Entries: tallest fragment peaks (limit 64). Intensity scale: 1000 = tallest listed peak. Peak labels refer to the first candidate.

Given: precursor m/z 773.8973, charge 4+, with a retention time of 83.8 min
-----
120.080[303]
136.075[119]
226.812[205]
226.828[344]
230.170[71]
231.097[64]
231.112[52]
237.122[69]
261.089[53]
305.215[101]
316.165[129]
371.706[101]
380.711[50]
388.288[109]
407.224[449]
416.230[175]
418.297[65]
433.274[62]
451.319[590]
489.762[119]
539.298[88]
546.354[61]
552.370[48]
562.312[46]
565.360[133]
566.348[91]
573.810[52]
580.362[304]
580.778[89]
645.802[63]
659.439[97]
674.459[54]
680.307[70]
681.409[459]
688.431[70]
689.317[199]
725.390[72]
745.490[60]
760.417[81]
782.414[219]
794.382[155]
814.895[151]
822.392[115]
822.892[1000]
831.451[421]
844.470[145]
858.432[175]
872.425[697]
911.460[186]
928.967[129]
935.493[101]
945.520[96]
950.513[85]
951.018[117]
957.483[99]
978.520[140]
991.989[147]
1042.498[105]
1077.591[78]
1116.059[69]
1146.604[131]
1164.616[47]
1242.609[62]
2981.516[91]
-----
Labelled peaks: none made
Proposed peptide: unknown

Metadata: Protein cleavage by trypsin. Instrument of acquisition: Orbitrap Fusion Lumos.